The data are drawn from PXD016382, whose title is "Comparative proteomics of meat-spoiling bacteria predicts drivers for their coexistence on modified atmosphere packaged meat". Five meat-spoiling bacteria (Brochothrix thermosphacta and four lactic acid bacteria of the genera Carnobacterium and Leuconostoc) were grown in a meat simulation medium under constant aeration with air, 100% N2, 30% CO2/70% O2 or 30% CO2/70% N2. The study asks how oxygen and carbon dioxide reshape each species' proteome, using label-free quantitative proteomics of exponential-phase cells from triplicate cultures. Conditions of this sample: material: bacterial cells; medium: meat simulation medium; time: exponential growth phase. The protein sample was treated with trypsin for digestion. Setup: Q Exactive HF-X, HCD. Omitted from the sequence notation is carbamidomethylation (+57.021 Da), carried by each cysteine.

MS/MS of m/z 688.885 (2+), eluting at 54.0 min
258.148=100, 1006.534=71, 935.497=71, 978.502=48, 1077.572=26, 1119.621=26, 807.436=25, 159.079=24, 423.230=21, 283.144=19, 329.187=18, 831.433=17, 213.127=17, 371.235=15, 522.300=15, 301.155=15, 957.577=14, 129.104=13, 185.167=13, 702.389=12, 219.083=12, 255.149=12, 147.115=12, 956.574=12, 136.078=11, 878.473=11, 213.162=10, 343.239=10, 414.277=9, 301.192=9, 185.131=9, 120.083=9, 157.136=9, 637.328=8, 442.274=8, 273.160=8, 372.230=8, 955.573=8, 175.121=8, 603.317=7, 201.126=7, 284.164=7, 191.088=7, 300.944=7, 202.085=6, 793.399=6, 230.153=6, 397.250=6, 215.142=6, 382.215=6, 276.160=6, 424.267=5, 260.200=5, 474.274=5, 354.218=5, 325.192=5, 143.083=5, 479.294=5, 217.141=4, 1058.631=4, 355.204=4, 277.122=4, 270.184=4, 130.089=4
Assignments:
b3: 258.148
y10: 1006.534
y9: 935.497
y11: 1119.621
y7: 807.436
b2: 159.079
y3: 423.230
b4: 371.235
y4: 522.300
y1-H2O: 129.104
internal VI-CO: 185.167
y1: 147.115
y8: 878.473
internal VI: 213.162
a4: 343.239
a5: 414.277
internal IA: 185.131
imm. F: 120.083
internal IA-CO: 157.136
y5: 637.328
b5: 442.274
a3: 230.153
y2: 276.160
internal FE: 277.122
internal GVI: 270.184
y1-NH3: 130.089
Candidate: TGVIAGAGLDVFEK - 0.99
PTMs: none; Chemical formula: C62H101N15O20; Monoisotopic mass: 1375.7347 Da; Matched intensity: 57%; Bonds covered: 11 of 13; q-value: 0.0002; Precursor neutral mass: 1375.755 Da; Order not shown by the fragments: T1-G2, G8-L9
Probable second peptide in the scan: GGSVVFEVEEGLR (2+, m/z 689.36): y1 175.121, b3 202.085, b4 301.155, y4 474.274, y5 603.317, y6 702.389, y7 831.433, y8 978.502, y9 1077.572